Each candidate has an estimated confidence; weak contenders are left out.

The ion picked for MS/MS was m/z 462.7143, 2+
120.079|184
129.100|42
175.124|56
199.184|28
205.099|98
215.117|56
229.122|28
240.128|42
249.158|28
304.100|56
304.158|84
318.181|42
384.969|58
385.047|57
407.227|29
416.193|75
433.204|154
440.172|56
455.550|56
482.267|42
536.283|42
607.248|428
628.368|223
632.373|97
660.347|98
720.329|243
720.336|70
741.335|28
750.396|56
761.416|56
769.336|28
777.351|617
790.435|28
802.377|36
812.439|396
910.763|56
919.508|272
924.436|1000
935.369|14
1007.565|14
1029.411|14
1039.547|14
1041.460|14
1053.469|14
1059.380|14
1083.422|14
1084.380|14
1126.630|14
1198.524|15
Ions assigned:
* 304.158 = y2 +ER
* 433.204 = y3 +E
* 607.248 = y4 +C[+71.0371]
* 720.336 = y5 +L
* 777.351 = y6 +G
* 205.099 = b2 +FG
* 318.181 = b3 +L
* 120.079 = immonium F
First choice: FGLC[+71.0371]EER [firm, 98%]
Monoisotopic mass: 923.4171 Da; Mass error: -3.3 ppm; Share of listed intensity explained: 32%; Backbone bonds with an ion: 5 of 6; From protein: Glutathione S-transferase rho (A0A8P4G7K0); Organism: Dicentrarchus labrax; Precursor neutral mass: 923.414 Da; Order taken from the database: E6-R7

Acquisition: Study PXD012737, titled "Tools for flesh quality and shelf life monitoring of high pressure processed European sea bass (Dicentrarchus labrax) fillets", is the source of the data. The sample was sourced from Dicentrarchus labrax. Conditions of this sample: run type: pooled QC. The proteins had been digested by trypsin. Acquisition instrument: TripleTOF 5600.